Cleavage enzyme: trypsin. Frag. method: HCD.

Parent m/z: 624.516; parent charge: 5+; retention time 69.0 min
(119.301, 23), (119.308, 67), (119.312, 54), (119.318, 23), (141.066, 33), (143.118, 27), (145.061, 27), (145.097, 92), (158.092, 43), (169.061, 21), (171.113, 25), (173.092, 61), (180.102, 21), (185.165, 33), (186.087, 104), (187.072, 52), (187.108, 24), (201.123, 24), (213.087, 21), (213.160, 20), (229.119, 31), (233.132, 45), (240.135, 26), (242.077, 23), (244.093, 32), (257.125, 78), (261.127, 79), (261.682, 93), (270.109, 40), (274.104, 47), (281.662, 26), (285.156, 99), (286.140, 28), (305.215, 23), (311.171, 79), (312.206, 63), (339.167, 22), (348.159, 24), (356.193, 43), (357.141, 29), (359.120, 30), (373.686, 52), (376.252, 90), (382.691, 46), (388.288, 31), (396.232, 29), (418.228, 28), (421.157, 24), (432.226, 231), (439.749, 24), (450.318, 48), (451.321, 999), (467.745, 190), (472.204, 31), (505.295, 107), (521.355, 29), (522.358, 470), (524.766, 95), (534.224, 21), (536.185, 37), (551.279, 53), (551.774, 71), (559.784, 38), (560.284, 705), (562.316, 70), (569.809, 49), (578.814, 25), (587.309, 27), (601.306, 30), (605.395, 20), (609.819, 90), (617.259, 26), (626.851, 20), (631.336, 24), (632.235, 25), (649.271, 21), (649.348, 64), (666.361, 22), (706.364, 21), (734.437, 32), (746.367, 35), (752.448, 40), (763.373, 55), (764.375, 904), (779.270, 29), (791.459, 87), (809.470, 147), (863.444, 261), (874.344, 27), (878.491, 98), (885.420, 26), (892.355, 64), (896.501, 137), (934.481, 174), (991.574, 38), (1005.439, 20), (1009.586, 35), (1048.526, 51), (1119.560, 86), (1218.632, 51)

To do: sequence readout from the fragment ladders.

The neutral mass is 3117.544 Da for the 5+ precursor at m/z 624.516.

The y ladder begins at 19.018 (water plus a proton) and is read from the C-terminus:
y1 451.321: +432.303 = K(+304.21)
y2 522.358: +71.037 = A
y4 752.448: +230.090 = maybe E + T, or M + V; order not shown
y5 809.470: +57.022 = G
y6 896.501: +87.031 = S
y7 1009.586: +113.085 = L/I
The last y ion falls 2108.96 short of MH+, which corresponds to unidentified residues

b series | from N-terminus | start H+ (1.007):
b1 376.252: +375.245 = A with the terminal +304.21
b2 505.295: +129.043 = E
b3 562.316: +57.021 = G
b4 649.348: +87.032 = S
b5 764.375: +115.027 = D
b6 863.444: +99.069 = V
b7 934.481: +71.037 = A
b8 1048.526: +114.045 = N
b9 1119.560: +71.034 = A
b10 1218.632: +99.072 = V

b 1218.632 plus y 1009.586 differs from the neutral mass plus two protons by 891.34 = unidentified residues

That gives (+304.21)-AEGSDVANAV[891.34 Da]LSG[230.090 Da]AK(+304.21); these steps do not settle the rest. Leu and Ile weigh the same, so both are written L.

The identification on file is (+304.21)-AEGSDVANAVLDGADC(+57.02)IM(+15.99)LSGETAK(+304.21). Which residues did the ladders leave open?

891.34: LDGADC(+57.02)IM(+15.99), 891.347 by calculation
230.090: ET, 230.090 by calculation
Its calculated mass is 3117.546 Da, and the precursor gives 3117.544.

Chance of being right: 0.99
Annotation:
  143.118 internal-VA-CO
  145.061 internal-GS
  145.097 internal-TA-CO
  158.092 internal-AN-CO
  169.061 internal-EG-H2O
  171.113 internal-VA
  173.092 internal-TA
  185.165 internal-VL-CO
  186.087 internal-AN
  187.072 internal-EG
  201.123 internal-LS
  213.160 internal-VL
  229.119 internal-LD
  233.132 internal-IM(+15.99)-CO
  244.093 internal-DGA
  257.125 internal-ANA
  261.127 internal-IM(+15.99)
  261.682 y2++
  274.104 internal-EGS
  285.156 internal-VAN
  286.140 internal-DVA
  305.215 tag ion
  312.206 y3++
  348.159 internal-M(+15.99)LS
  356.193 internal-VANA
  359.120 internal-DGAD
  376.252 b1
  396.232 y5-H2O++
  421.157 internal-C(+57.02)IM(+15.99)
  439.749 y6-H2O++
  451.321 y1
  505.295 b2
  522.358 y2
  536.185 internal-DC(+57.02)IM(+15.99)
  562.316 b3
  569.809 y8-H2O++
  578.814 y8++
  605.395 y3-H2O
  631.336 b4-H2O
  649.348 b4
  706.364 y10-H2O++
  734.437 y4-H2O
  746.367 b5-H2O
  752.448 y4
  764.375 b5
  791.459 y5-H2O
  809.470 y5
  863.444 b6
  878.491 y6-H2O
  885.420 y14-H2O++
  896.501 y6
  934.481 b7
  991.574 y7-H2O
  1009.586 y7
  1048.526 b8
  1119.560 b9
  1218.632 b10